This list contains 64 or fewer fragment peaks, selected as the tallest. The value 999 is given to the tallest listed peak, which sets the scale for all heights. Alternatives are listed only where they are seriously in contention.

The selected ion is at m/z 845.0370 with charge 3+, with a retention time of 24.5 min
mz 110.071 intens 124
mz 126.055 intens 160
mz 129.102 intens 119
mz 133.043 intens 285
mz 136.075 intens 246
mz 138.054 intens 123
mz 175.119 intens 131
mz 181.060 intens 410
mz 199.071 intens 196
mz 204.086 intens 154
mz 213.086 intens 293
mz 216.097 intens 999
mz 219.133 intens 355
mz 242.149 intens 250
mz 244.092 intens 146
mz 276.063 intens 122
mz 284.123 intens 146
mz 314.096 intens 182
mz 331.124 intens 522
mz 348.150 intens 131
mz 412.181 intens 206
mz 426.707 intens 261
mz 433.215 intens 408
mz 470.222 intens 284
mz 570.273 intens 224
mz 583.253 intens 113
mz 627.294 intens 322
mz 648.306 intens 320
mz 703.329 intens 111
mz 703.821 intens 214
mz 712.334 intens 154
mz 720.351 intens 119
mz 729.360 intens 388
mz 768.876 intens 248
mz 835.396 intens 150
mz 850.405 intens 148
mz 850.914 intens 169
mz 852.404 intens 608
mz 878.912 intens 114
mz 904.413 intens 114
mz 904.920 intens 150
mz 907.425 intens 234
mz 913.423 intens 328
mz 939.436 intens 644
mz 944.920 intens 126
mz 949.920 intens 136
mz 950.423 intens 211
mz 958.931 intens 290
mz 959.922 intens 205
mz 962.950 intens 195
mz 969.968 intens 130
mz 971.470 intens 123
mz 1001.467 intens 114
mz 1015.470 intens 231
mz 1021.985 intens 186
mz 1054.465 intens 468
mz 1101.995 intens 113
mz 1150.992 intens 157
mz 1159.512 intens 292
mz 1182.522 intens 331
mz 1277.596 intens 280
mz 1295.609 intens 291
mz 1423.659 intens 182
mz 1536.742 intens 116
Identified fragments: immonium H = 110.07; immonium C(cam) = 133.04; immonium Y = 136.08; y1 = 175.12; b2-NH3 = 199.07; b2 = 216.10; internal-LQ = 242.15; internal-QD = 244.09; internal-DC[Carbamidomethyl] = 276.06; b3-NH3 = 314.10; b3 = 331.12; y8^2 = 426.71; y4 = 433.22; y9^2 = 470.22; y5 = 570.27; y11-NH3^2 = 583.25; y6 = 627.29; y12^2 = 648.31; y13-H2O^2 = 703.33; y13-NH3^2 = 703.82; y13^2 = 712.33; y14^2 = 768.88; y15^2 = 850.41; y15^2 iso1 = 850.91; y8 = 852.40; y16^2 = 907.43; y9 = 939.44; y17-NH3^2 = 962.95; y18^2 = 1021.99; y10 = 1054.47; y19^2 = 1102.00; y20-NH3^2 = 1150.99; y20^2 = 1159.51; y11 = 1182.52; y12-H2O = 1277.60; y12 = 1295.61; y13 = 1423.66; y14 = 1536.74
Assignment: SQDC[Carbamidomethyl]TQNYLQLQDSPQGHGNSR (0.90)
Mods: carbamidomethylation on C4 | Elemental formula: C101H157N35O40S | Mass error: -6.2 ppm | Intensity explained: 67% | Source protein: Cubilin (CUBN, O60494) | Location: 3329-3350 | Taxon: Homo sapiens | Precursor neutral mass: 2532.089 Da

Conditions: The sample was sourced from Homo sapiens. Dissociation method: HCD.